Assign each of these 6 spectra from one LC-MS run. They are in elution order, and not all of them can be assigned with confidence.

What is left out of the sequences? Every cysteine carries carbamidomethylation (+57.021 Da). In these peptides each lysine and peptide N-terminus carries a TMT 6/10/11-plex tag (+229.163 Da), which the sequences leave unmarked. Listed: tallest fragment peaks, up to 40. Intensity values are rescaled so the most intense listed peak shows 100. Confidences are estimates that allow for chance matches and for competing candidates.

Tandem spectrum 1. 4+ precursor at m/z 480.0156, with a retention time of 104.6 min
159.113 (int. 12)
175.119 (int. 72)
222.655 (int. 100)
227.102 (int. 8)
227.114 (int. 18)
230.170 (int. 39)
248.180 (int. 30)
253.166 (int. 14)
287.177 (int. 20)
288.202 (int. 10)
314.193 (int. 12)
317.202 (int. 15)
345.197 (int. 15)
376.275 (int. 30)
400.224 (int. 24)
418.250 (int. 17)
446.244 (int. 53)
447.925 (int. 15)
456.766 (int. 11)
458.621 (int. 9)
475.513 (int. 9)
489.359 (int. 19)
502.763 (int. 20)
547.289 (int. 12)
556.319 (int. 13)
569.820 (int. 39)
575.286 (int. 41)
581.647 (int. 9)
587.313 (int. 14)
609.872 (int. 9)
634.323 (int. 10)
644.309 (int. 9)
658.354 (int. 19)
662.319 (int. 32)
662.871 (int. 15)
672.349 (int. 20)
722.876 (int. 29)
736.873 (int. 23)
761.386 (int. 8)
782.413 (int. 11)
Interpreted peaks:
175.119: y1 +R
222.655: y3 2+ +IR
287.177: y4 2+ +E
400.224: y6 2+ +PE
456.766: y7 2+ +L
447.925: y11 3+
317.202: b1 +S
446.244: b2 +E
575.286: b3 +E
662.319: b4 +S
761.386: b5 +V
502.763: b7 2+ +SR
672.349: b10 2+ +LPE
736.873: b11 2+ +E
314.193: y2-NH3
556.319: y4-NH3
782.413: y6-NH3
569.820: y9-NH3 2+
662.871: y11-NH3 2+
644.309: b4-H2O
418.250: a2
547.289: a3
634.323: a4
475.513: parent-NH3 4+
227.102: int(PE)
230.170: whole tag
Candidate sequences:
* SEESVSRLPEEIRR as its M+1 isotope, 99%
Cleavages seen: 10 of 13
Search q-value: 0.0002
Residues the ladder does not order: S6-R7, P9-E10, I12-R13

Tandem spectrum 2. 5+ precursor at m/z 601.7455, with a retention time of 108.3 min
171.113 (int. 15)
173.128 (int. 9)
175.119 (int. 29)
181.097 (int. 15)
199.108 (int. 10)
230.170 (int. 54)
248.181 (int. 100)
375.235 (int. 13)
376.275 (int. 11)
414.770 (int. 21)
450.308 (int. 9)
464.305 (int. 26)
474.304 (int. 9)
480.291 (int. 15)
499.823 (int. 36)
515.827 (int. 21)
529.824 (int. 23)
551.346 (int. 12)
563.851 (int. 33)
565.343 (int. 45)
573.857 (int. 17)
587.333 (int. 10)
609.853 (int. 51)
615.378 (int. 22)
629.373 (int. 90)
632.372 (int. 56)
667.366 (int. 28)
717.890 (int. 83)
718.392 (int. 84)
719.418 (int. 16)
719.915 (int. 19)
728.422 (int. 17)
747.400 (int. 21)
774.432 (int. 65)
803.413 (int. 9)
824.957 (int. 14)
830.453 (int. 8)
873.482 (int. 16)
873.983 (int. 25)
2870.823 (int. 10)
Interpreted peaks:
175.119: y1 +R
375.235: y3 +TV
474.304: y4 +V
632.372: y6 +GT
747.400: y7 +D
609.853: y9 2+ +NK
667.366: y10 2+ +D
717.890: y11 2+ +T
774.432: y12 2+ +I
824.957: y13 2+ +T
873.482: y14 2+ +P
480.291: b5 2+
529.824: b6 2+ +V
565.343: b7 2+ +A
629.373: b8 2+ +Q
728.422: b10 2+ +PT
719.418: b10-H2O 2+
719.915: b10-NH3 2+
171.113: int(VA)
181.097: int(PT-H2O)
199.108: int(PT)
587.333: int(DNK)
230.170: whole tag
718.392: y11 2+ M+1
873.983: y14 2+ M+1
Candidate sequences:
* MPSGKVAQPTITDNKDGTVTVR as its M+2 isotope, 99%
Cleavages seen: 14 of 21
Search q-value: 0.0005
Residues the ladder does not order: M1-K5, N14-K15, G17-T18, T20-V21

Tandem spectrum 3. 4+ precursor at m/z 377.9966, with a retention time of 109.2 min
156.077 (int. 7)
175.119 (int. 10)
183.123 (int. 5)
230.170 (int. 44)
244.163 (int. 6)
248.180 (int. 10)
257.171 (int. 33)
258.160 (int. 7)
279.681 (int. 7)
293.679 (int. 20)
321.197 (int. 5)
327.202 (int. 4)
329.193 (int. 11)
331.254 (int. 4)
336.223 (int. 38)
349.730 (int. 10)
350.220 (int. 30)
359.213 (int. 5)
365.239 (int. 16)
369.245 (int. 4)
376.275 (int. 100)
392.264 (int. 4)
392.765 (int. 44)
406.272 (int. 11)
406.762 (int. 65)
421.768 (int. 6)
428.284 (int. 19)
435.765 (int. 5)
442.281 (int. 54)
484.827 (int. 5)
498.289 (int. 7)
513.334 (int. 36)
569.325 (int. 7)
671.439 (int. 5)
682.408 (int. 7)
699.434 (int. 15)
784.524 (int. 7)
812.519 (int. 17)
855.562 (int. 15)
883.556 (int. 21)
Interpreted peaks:
376.275: y1 +K
513.334: y2 +H
257.171: y2 2+
258.160: b2 2+ +RE
293.679: b3 2+ +A
699.434: b4 +I
350.220: b4 2+
812.519: b5 +L
406.762: b5 2+
883.556: b6 +A
442.281: b6 2+
498.289: b2-NH3
569.325: b3-NH3
682.408: b4-NH3
671.439: a4
784.524: a5
855.562: a6
230.170: whole tag
Candidate sequences:
* REAILAIHK, 99%
Cleavages seen: 7 of 8
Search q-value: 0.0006
Cleavage: one end was not made by the enzyme
Residues the ladder does not order: R1-E2

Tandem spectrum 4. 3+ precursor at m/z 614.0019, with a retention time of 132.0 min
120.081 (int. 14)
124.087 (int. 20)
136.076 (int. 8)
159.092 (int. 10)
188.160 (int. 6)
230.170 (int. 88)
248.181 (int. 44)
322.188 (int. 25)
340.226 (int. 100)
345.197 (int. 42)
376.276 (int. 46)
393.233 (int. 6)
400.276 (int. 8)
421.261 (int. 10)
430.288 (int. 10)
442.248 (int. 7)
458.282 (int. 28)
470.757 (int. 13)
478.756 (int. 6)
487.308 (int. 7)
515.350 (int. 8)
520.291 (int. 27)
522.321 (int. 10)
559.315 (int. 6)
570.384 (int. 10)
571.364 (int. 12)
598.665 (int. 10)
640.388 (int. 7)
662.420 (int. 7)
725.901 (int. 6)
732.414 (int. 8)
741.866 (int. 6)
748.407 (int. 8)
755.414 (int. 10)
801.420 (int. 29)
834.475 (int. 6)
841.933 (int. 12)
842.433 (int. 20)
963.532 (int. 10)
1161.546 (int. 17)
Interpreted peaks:
376.276: y1 +K
340.226: y3 2+ +FR
520.291: y7 2+
748.407: y11 2+
345.197: b1 +D
458.282: b2 +I
571.364: b3 +I
801.420: b5 +S(+27.99)D
1161.546: b9
515.350: y2-NH3
662.420: y3-NH3
834.475: y5-NH3
430.288: a2
120.081: F immonium
230.170: whole tag
Candidate sequences:
* DIIS(+27.99)DTSGDFRK, 70%
* DIISDTS(+27.99)GDFRK, 5%

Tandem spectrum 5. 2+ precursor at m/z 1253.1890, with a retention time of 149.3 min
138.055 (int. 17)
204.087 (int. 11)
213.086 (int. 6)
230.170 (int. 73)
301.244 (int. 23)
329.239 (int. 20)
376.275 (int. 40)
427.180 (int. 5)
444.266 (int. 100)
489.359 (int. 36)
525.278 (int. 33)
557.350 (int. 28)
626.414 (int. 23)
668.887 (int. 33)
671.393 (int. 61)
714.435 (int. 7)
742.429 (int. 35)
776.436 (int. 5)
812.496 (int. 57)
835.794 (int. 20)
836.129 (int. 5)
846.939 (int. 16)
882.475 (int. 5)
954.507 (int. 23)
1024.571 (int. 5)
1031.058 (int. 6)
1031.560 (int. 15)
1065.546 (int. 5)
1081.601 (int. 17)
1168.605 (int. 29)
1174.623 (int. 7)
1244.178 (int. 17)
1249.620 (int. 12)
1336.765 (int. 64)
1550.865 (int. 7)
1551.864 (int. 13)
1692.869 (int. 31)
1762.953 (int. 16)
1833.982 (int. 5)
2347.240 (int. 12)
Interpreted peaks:
376.275: y1 +K
489.359: y2 +L
626.414: y3 +H
812.496: y4 +W
1024.571: y6 +PD
1081.601: y7 +G
1336.765: y9 +VR
668.887: y9 2+
1550.865: y11 +VD
1762.953: y13 +PD
1833.982: y14 +A
1031.058: y16 2+ +IN
329.239: b1 +V
444.266: b2 +D
557.350: b3 +I
671.393: b4 +N
742.429: b5 +A
954.507: b7 +PD
1168.605: b9 +VD
1692.869: b14
846.939: b14 2+
301.244: a1
714.435: a5
1244.178: parent-NH3 2+
213.086: int(PD)
427.180: int(PDVD)
230.170: whole tag
1031.560: y16 2+ M+1
1551.864: y11 M+1
Candidate sequences:
* VDINAPDVDVRGPDWHLK as its M+1 isotope, 99%
Cleavages seen: 13 of 17
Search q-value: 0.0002
Residues the ladder does not order: P6-D7, V8-D9, V10-R11, P13-D14

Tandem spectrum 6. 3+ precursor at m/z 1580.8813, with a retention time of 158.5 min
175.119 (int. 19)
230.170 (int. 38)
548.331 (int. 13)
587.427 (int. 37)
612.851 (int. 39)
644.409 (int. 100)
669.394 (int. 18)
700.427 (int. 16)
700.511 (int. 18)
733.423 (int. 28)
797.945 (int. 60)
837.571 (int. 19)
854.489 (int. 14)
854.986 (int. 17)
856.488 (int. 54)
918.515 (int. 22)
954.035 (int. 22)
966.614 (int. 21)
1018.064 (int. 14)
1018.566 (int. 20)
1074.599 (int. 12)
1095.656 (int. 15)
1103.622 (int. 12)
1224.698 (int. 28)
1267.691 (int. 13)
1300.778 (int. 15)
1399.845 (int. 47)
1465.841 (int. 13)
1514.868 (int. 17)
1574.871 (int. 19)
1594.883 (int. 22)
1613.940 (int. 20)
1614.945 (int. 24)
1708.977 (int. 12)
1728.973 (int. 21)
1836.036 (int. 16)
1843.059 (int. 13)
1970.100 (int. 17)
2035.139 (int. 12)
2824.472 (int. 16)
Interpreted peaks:
175.119: y1 +R
644.409: y6
856.488: y8 +PD
1300.778: y10 +SK
1399.845: y11 +V
700.427: y11 2+
1514.868: y12 +D
1613.940: y13 +V
1728.973: y14 +D
1970.100: y16 +QI
1103.622: y18 2+ +HV
587.427: b1 +K
700.511: b2 +L
837.571: b3 +H
966.614: b4 +E
1095.656: b5 +E
548.331: b5 2+
1224.698: b6 +E
612.851: b6 2+
669.394: b7 2+ +I
1465.841: b8 +Q
733.423: b8 2+
1594.883: b9 +E
797.945: b9 2+
854.489: b10 2+ +L
1836.036: b11 +Q
918.515: b11 2+
954.035: b12 2+ +A
1018.064: b13 2+ +Q
1074.599: b14 2+ +I
230.170: whole tag
854.986: b10 2+ M+1
1018.566: b13 2+ M+1
1614.945: y13 M+1
Candidate sequences:
* KLHEEEIQELQAQIQEQHVQIDVDVSKPDLTAALR as its M+2 isotope, 80%
* KLHEEEIQELQAQIQEQ(+0.98)HVQIDVDVSKPDLTAALR as its M+1 isotope, 5%

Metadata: Species of origin: Homo sapiens. Sample details: material: lung tissue; clinical group: never-smoker lung adenocarcinoma without EGFR or ALK alteration; extract: tryptic peptides, high-pH reversed-phase fraction, global proteome; fraction: 15. Proteins were cut into peptides with trypsin. Instrument: Q Exactive (fragmentation by HCD).